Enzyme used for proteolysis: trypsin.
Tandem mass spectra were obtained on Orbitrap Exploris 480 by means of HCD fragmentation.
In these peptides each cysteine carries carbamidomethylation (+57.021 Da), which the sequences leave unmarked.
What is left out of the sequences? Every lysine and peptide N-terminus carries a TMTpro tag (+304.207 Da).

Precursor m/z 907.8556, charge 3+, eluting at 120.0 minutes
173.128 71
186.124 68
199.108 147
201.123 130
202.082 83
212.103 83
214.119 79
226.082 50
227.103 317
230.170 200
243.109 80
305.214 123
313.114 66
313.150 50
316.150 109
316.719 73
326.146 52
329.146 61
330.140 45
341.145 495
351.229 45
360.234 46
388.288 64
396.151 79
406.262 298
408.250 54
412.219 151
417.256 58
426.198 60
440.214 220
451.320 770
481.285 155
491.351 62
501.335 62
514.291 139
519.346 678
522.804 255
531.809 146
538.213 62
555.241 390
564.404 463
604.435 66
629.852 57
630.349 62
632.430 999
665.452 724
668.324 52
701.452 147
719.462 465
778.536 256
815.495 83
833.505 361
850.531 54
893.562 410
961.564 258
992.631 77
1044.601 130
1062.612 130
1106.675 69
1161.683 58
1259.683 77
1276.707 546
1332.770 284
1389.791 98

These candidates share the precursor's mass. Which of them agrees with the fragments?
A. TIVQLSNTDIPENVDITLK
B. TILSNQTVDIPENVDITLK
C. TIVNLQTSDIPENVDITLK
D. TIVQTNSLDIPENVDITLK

Select B (TILSNQTVDIPENVDITLK). Looking at matched b and y ions, we get 13 for A, 18 for B, 13 for C and 14 for D.

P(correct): 99%
Peak identities: 173.128 internal LS-CO, 186.124 internal NV-CO, 199.108 internal PE-CO, 201.123 internal LS, 202.082 internal SN, 214.119 internal NV, 227.103 internal PE, 243.109 internal NQ, 305.214 tag ion, 316.150 internal TVD, 329.146 internal NVD, 330.140 internal SNQ, 341.145 internal PEN, 406.262 b1, 440.214 internal PENV, 451.320 y1, 491.351 a2, 501.335 b2-H2O, 519.346 b2, 555.241 internal PENVD, 564.404 y2, 604.435 a3, 632.430 b3, 665.452 y3, 668.324 internal PENVDI, 701.452 b4-H2O, 719.462 b4, 778.536 y4, 815.495 b5-H2O, 833.505 b5, 893.562 y5, 961.564 b6, 992.631 y6, 1044.601 b7-H2O, 1062.612 b7, 1106.675 y7, 1161.683 b8, 1259.683 b9-NH3, 1276.707 b9, 1332.770 y9, 1389.791 b10